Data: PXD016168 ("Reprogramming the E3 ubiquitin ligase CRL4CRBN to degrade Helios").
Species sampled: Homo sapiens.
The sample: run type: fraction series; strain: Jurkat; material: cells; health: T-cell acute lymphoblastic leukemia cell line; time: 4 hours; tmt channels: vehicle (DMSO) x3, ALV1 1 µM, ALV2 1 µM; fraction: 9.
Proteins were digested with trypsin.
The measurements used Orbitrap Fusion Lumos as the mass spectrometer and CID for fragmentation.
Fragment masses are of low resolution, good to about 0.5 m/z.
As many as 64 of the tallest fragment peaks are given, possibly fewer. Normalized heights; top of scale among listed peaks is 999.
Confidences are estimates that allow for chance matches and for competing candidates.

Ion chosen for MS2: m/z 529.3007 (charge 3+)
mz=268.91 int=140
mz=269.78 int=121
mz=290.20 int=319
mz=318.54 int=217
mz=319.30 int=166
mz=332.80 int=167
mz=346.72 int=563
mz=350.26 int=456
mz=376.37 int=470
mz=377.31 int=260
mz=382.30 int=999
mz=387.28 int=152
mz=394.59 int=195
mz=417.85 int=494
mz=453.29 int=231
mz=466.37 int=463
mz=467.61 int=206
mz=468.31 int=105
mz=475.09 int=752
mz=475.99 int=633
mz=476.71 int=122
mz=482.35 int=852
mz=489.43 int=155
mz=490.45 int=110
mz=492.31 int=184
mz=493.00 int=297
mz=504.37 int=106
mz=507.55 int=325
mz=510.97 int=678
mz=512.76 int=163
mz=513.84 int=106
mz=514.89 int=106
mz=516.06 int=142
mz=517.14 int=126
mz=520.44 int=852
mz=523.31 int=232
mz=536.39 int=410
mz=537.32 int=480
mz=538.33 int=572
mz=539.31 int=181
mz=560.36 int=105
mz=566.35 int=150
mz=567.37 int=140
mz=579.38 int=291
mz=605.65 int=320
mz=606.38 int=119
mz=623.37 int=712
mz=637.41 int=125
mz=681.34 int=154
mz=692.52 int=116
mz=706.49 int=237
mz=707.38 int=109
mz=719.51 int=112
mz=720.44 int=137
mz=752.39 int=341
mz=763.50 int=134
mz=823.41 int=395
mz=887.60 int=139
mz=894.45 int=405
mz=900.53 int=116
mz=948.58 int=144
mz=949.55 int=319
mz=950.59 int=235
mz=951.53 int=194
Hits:
1. (tmt)-VHLLAAEGLYDR - 99%
Modifications: a TMT 6/10/11-plex tag on the N-terminus
Formula: C69[13C]4H117N18[15N]O20
Precursor mass error: -1.5 ppm
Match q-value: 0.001
From protein: C2 calcium-dependent domain-containing protein 4C (C2CD4C, Q8TF44)
Protein positions: 324-335
Species: Homo sapiens
Measured neutral mass: 1584.880 Da
Order taken from the database: V1-H2
Marked peaks:
mz=268.91 int=140 none
mz=269.78 int=121 none
mz=290.20 int=319 y2
mz=318.54 int=217 none
mz=319.30 int=166 none
mz=332.80 int=167 none
mz=346.72 int=563 b4^2
mz=350.26 int=456 none
mz=376.37 int=470 none
mz=377.31 int=260 none
mz=382.30 int=999 b5^2
mz=387.28 int=152 none
mz=394.59 int=195 none
mz=417.85 int=494 b6^2
mz=453.29 int=231 y3
mz=466.37 int=463 b2
mz=467.61 int=206 none
mz=468.31 int=105 none
mz=475.09 int=752 none
mz=475.99 int=633 none
mz=476.71 int=122 none
mz=482.35 int=852 b7^2
mz=489.43 int=155 none
mz=490.45 int=110 none
mz=492.31 int=184 none
mz=493.00 int=297 none
mz=504.37 int=106 y9^2
mz=507.55 int=325 none
mz=510.97 int=678 b8^2
mz=512.76 int=163 none
mz=513.84 int=106 none
mz=514.89 int=106 none
mz=516.06 int=142 none
mz=517.14 int=126 none
mz=520.44 int=852 none
mz=523.31 int=232 none
mz=536.39 int=410 none
mz=537.32 int=480 none
mz=538.33 int=572 none
mz=539.31 int=181 none
mz=560.36 int=105 none
mz=566.35 int=150 y4
mz=567.37 int=140 none
mz=579.38 int=291 b3
mz=605.65 int=320 none
mz=606.38 int=119 none
mz=623.37 int=712 y5
mz=637.41 int=125 none
mz=681.34 int=154 none
mz=692.52 int=116 b4
mz=706.49 int=237 b11^2
mz=707.38 int=109 none
mz=719.51 int=112 none
mz=720.44 int=137 none
mz=752.39 int=341 y6
mz=763.50 int=134 b5
mz=823.41 int=395 y7
mz=887.60 int=139 none
mz=894.45 int=405 y8
mz=900.53 int=116 none
mz=948.58 int=144 none
mz=949.55 int=319 none
mz=950.59 int=235 none
mz=951.53 int=194 none